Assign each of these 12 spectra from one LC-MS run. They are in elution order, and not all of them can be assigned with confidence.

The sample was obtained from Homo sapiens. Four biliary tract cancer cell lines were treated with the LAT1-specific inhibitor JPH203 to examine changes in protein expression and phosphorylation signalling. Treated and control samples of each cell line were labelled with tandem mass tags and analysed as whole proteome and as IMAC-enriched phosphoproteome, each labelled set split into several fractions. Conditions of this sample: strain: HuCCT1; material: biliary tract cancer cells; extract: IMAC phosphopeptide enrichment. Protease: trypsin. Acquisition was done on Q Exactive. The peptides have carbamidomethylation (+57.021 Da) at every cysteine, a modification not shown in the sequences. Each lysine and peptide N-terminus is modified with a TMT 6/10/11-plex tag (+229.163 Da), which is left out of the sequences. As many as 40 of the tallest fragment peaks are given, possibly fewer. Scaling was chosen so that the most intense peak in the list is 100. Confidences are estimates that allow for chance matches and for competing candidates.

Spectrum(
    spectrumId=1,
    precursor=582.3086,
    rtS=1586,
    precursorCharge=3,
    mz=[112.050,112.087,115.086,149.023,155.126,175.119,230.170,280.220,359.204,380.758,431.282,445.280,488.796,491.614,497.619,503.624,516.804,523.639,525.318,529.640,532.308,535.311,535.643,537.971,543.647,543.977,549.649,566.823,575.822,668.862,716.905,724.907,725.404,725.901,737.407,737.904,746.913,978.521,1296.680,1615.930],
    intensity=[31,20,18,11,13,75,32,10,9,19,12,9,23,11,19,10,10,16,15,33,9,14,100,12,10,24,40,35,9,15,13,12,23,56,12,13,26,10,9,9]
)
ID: KGGSTSSS[Phospho]PSRR - 0.60; else KGGSTSSSPS[Phospho]RR - 0.20; else KGGSTSS[Phospho]SPSRR - 0.05
Positional isomers that this scan does not fully resolve.
Source protein: Delta(14)-sterol reductase LBR (LBR, Q14739)
Peak assignments for the leading candidate: 175.119 -> y1 | 445.280 -> b5(2+) | 488.796 -> b6(2+) | 532.308 -> b7(2+) | 566.823 -> b8-H3PO4(2+) | 549.649 -> p-H3PO4(3+) | 112.087 -> immonium R-NH3 | 230.170 -> whole tag

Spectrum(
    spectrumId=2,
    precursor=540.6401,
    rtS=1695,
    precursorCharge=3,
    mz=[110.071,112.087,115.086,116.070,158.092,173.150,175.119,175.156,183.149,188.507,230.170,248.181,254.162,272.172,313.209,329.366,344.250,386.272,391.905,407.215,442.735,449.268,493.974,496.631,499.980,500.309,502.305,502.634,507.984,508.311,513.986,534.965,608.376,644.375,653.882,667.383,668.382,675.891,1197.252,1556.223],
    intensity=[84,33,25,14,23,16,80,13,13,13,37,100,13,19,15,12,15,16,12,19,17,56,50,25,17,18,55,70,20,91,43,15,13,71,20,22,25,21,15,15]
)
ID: RRT[Phospho]PRPLTSAR - 0.90
PTMs: phosphorylation on T3 | Error: +0.1 ppm | Source protein: Ribosomal RNA processing protein 1 homolog A (RRP1, P56182)
Peak assignments: 175.119 -> y1 | 644.375 -> y6 | 449.268 -> y8(2+) | 386.272 -> b1 | 158.092 -> y1-NH3 | 313.209 -> b3-H3PO4(2+) | 507.984 -> p-H3PO4(3+) | 534.965 -> p-NH3(3+) | 112.087 -> immonium R-NH3 | 230.170 -> whole tag

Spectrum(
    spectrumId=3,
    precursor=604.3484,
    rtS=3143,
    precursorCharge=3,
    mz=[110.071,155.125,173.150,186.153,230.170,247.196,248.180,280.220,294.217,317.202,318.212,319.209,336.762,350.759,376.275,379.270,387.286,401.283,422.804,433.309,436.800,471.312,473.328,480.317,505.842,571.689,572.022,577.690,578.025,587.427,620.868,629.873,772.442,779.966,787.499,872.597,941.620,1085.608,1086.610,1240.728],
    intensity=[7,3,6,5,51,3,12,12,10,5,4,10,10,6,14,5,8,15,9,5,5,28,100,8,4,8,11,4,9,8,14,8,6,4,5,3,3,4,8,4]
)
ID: KLTAS[Phospho]PSDPK - 0.99
PTMs: phosphorylation on S5 | Error: +1.3 ppm | Source protein: Putative Polycomb group protein ASXL2 (ASXL2, Q76L83)
Peak assignments: 376.275 -> y1 | 473.328 -> y2 | 772.442 -> y5 | 587.427 -> b1 | 294.217 -> b1(2+) | 350.759 -> b2(2+) | 401.283 -> b3(2+) | 872.597 -> b4 | 436.800 -> b4(2+) | 941.620 -> b5-H3PO4 | 471.312 -> b5-H3PO4(2+) | 1240.728 -> b8-H3PO4 | 620.868 -> b8-H3PO4(2+) | 571.689 -> p-H3PO4(3+) | 230.170 -> whole tag | 572.022 -> p-H3PO4(3+) 13C

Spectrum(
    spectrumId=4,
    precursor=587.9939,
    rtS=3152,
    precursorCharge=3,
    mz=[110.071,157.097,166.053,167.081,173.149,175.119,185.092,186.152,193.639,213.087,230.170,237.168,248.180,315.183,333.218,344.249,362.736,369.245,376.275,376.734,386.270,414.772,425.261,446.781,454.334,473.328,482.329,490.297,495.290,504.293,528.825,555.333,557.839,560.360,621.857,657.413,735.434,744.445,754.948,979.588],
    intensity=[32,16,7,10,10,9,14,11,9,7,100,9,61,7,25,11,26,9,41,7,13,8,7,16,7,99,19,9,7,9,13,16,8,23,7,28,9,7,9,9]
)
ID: RLPS[Phospho]SPASPSPK - 0.85; else RLPSS[Phospho]PASPSPK - 0.15
Positional isomers that this scan does not fully resolve.
PTMs: phosphorylation on S4 | Error: +0.4 ppm | Source protein: Band 4.1-like protein 1 (EPB41L1, Q9H4G0)
Peak assignments for the leading candidate: 376.275 -> y1 | 473.328 -> y2 | 237.168 -> y2(2+) | 560.360 -> y3 | 657.413 -> y4 | 744.445 -> y5 | 386.270 -> b1 | 193.639 -> b1(2+) | 482.329 -> b2-NH3 | 333.218 -> b4-H3PO4(2+) | 376.734 -> b5-H3PO4(2+) | 425.261 -> b6-H3PO4(2+) | 504.293 -> b8-H3PO4(2+) | 555.333 -> p-H3PO4(3+) | 157.097 -> int(SP-CO) | 167.081 -> int(SP-H2O) | 185.092 -> int(SP) | 230.170 -> whole tag

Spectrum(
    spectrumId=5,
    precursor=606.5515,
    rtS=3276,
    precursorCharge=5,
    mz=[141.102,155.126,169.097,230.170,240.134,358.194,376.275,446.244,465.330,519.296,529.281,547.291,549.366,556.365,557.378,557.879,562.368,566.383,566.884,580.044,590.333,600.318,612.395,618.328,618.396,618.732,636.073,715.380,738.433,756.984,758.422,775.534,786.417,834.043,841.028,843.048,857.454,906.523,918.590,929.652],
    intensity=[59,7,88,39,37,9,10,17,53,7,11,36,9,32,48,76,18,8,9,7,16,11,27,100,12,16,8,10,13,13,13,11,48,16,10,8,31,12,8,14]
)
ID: SETAPAAPAAPAPAEKT[Phospho]PVKK - 0.90
PTMs: phosphorylation on T17 | Error: +1.0 ppm | Source protein: Histone H1.4 (H1-4, P10412)
Peak assignments: 376.275 -> y1 | 929.652 -> y4 | 465.330 -> y4(2+) | 446.244 -> b2 | 547.291 -> b3 | 618.328 -> b4 | 715.380 -> b5 | 786.417 -> b6 | 857.454 -> b7 | 834.043 -> y9-H3PO4(2+) | 529.281 -> b3-H2O | 600.318 -> b4-H2O | 519.296 -> a3 | 590.333 -> a4 | 758.422 -> a6 | 240.134 -> int(APA) | 230.170 -> whole tag

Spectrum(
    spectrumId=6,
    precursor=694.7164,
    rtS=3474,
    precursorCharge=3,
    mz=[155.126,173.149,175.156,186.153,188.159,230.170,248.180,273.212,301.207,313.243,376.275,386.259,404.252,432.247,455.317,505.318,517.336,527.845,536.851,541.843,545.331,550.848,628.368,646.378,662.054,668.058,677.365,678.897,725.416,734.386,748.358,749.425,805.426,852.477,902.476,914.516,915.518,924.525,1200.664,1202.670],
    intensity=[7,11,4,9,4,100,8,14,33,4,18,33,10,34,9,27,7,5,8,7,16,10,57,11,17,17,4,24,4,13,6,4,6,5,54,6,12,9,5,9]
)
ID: AMLT[Phospho]PKPAGGDEK - 0.99
PTMs: phosphorylation on T4 | Error: +3.5 ppm | Source protein: Proliferation marker protein Ki-67 (MKI67, P46013)
Peak assignments: 376.275 -> y1 | 505.318 -> y2 | 677.365 -> y4 | 734.386 -> y5 | 805.426 -> y6 | 902.476 -> y7 | 678.897 -> y9(2+) | 301.207 -> b1 | 432.247 -> b2 | 545.331 -> b3 | 628.368 -> b4-H3PO4 | 725.416 -> b5-H3PO4 | 541.843 -> b6-H3PO4(2+) | 273.212 -> a1 | 404.252 -> a2 | 517.336 -> a3 | 662.054 -> p-H3PO4(3+) | 455.317 -> int(PK) | 230.170 -> whole tag

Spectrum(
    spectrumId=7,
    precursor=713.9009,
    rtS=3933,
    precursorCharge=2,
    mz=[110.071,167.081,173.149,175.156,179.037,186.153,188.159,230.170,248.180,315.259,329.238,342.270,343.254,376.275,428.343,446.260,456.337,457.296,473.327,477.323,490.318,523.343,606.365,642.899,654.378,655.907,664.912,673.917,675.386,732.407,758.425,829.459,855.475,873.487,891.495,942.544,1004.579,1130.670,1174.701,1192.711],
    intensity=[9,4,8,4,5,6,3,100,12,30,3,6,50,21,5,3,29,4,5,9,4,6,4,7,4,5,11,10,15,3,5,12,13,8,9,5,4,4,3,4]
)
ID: ILPTS[Phospho]ETK - 0.90; else ILPT[Phospho]SETK - 0.10
Positional isomers that this scan does not fully resolve.
PTMs: phosphorylation on S5 | Error: -0.9 ppm | Source protein: Protein SON (SON, P18583)
Peak assignments for the leading candidate: 376.275 -> y1 | 477.323 -> y2 | 606.365 -> y3 | 343.254 -> b1 | 456.337 -> b2 | 675.386 -> y4-H3PO4 | 873.487 -> y6-H3PO4 | 315.259 -> a1 | 428.343 -> a2 | 664.912 -> p-H3PO4(2+) | 230.170 -> whole tag

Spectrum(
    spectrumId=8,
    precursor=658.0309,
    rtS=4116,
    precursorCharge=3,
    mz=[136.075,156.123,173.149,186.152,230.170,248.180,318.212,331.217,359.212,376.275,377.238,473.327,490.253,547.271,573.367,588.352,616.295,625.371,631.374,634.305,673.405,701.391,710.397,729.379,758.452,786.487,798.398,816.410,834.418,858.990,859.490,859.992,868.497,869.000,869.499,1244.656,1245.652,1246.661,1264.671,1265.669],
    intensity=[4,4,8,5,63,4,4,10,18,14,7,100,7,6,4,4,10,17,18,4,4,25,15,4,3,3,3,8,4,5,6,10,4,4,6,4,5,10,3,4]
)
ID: EMGSLS[Phospho]IKDPK - 0.65; else EMGS[Phospho]LSIKDPK - 0.35
Positional isomers that this scan does not fully resolve.
Source protein: Serine/threonine-protein kinase 10 (STK10, O94804)
Peak assignments for the leading candidate: 376.275 -> y1 | 473.327 -> y2 | 588.352 -> y3 | 359.212 -> b1 | 490.253 -> b2 | 547.271 -> b3 | 634.305 -> b4 | 758.452 -> y10-H3PO4(2+) | 616.295 -> b4-H2O | 729.379 -> b5-H2O | 816.410 -> b6-H3PO4 | 701.391 -> b9-H3PO4(2+) | 331.217 -> a1 | 625.371 -> p-H3PO4(3+) | 230.170 -> whole tag

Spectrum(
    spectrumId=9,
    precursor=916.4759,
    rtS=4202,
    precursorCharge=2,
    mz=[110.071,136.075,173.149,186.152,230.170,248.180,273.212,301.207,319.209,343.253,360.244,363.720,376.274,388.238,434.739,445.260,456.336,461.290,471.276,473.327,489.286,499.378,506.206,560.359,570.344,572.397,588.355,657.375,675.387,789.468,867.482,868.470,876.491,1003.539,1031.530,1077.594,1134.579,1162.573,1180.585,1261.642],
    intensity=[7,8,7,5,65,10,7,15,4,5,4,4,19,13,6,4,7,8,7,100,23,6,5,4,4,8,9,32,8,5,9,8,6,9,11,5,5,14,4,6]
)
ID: ASTVS[Phospho]PGGYMVPK - 0.99
PTMs: phosphorylation on S5 | Error: +0.9 ppm | Source protein: Transcription factor Gibbin (AHDC1, Q5TGY3)
Peak assignments: 376.274 -> y1 | 473.327 -> y2 | 572.397 -> y3 | 1077.594 -> y8 | 301.207 -> b1 | 388.238 -> b2 | 489.286 -> b3 | 588.355 -> b4 | 471.276 -> b3-H2O | 570.344 -> b4-H2O | 657.375 -> b5-H3PO4 | 868.470 -> b8-H3PO4 | 1031.530 -> b9-H3PO4 | 1162.573 -> b10-H3PO4 | 1261.642 -> b11-H3PO4 | 273.212 -> a1 | 360.244 -> a2 | 461.290 -> a3 | 560.359 -> a4 | 867.482 -> p-H3PO4(2+) | 506.206 -> int(PGGYM) | 136.075 -> immonium Y | 230.170 -> whole tag

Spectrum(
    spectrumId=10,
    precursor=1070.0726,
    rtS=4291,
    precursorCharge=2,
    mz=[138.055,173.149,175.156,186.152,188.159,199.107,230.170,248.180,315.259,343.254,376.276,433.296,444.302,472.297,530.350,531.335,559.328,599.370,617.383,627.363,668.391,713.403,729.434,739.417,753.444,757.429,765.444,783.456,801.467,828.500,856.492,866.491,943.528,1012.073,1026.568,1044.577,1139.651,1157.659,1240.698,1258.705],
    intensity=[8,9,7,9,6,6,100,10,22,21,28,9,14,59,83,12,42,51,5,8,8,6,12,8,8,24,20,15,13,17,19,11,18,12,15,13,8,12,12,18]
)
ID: LESPTVSTLT[Phospho]PSSPGK - 0.50; else LESPTVSTLTPS[Phospho]SPGK - 0.30; else LESPTVSTLTPSS[Phospho]PGK - 0.15
Positional isomers that this scan does not fully resolve.
Source protein: Pyrroline-5-carboxylate reductase 2 (PYCR2, Q96C36)
Peak assignments for the leading candidate: 376.276 -> y1 | 433.296 -> y2 | 530.350 -> y3 | 617.383 -> y4 | 801.467 -> y6 | 343.254 -> b1 | 472.297 -> b2 | 559.328 -> b3 | 757.429 -> b5 | 856.492 -> b6 | 943.528 -> b7 | 1044.577 -> b8 | 1157.659 -> b9 | 599.370 -> y4-H2O | 783.456 -> y6-H2O | 739.417 -> b5-H2O | 1026.568 -> b8-H2O | 1139.651 -> b9-H2O | 1240.698 -> b10-H3PO4 | 315.259 -> a1 | 444.302 -> a2 | 531.335 -> a3 | 729.434 -> a5 | 828.500 -> a6 | 199.107 -> int(PT) | 230.170 -> whole tag

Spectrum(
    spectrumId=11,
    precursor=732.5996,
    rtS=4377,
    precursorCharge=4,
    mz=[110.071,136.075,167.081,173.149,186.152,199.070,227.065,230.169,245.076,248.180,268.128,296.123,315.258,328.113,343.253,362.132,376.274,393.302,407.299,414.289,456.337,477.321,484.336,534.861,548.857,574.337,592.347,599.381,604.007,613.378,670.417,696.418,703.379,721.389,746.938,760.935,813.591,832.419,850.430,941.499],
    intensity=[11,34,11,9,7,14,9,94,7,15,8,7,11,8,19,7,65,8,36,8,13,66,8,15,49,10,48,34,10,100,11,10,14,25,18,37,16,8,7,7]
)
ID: LLKPGEEPS[Phospho]EYT[Phospho]DEEDTK - 0.65; else LLKPGEEPS[Phospho]EY[Phospho]TDEEDTK - 0.30
Positional isomers that this scan does not fully resolve.
Source protein: Membrane-associated progesterone receptor component 2 (PGRMC2, O15173)
Peak assignments for the leading candidate: 376.274 -> y1 | 477.321 -> y2 | 592.347 -> y3 | 721.389 -> y4 | 850.430 -> y5 | 343.253 -> b1 | 456.337 -> b2 | 813.591 -> b3 | 407.299 -> b3(2+) | 484.336 -> b5(2+) | 548.857 -> b6(2+) | 613.378 -> b7(2+) | 574.337 -> y3-H2O | 703.379 -> y4-H2O | 832.419 -> y5-H2O | 696.418 -> b9-H3PO4(2+) | 760.935 -> b10-H3PO4(2+) | 315.258 -> a1 | 227.065 -> int(DE-H2O) | 245.076 -> int(DE) | 136.075 -> immonium Y | 230.169 -> whole tag

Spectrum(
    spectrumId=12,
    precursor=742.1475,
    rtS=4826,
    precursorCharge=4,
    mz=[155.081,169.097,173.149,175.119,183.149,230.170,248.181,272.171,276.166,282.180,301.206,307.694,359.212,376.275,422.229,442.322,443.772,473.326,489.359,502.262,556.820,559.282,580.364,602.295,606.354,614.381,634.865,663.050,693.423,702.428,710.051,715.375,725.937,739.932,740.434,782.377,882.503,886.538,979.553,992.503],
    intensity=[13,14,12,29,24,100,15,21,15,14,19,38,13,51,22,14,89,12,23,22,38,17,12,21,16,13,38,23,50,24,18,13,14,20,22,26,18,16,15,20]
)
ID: SKPDPEVGPLLGVQPLPGS[Phospho]PTADR - 0.90
PTMs: phosphorylation on S19 | Error: -4.0 ppm | Source protein: Zinc finger and BTB domain-containing protein 3 (ZBTB3, Q9H5J0)
Peak assignments: 175.119 -> y1 | 559.282 -> y5 | 886.538 -> b4 | 443.772 -> b4(2+) | 556.820 -> b6(2+) | 606.354 -> b7(2+) | 634.865 -> b8(2+) | 739.932 -> b10(2+) | 782.377 -> y8-H3PO4 | 230.170 -> whole tag | 740.434 -> b10(2+) 13C